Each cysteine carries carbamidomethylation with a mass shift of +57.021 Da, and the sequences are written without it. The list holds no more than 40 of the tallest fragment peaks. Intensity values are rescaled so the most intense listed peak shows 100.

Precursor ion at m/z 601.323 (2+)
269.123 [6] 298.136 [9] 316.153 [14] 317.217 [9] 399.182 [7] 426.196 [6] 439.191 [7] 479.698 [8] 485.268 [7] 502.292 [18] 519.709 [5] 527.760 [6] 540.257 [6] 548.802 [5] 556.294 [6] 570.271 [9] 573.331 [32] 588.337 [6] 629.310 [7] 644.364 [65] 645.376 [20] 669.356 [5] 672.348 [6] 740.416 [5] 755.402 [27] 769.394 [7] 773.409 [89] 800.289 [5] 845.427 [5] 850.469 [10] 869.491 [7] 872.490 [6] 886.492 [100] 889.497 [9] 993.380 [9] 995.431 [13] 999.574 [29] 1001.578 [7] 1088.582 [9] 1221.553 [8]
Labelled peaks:
- b(3)-H2O, 298.14
- y(3), 317.22
- y(5)-NH3, 485.27
- y(5), 502.29
- b(5)-H2O, 540.26
- y(6), 573.33
- b(6), 629.31
- y(7), 644.36
- y(8)-H2O, 755.40
- y(8), 773.41
- y(9), 886.49
- y(10), 999.57
Match: DSILEAANAGIK [0.99]
Molecular formula: C51H88N14O19
Theoretical neutral mass: 1200.6350 Da

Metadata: The digestion used trypsin. Data were collected on timsTOF Pro.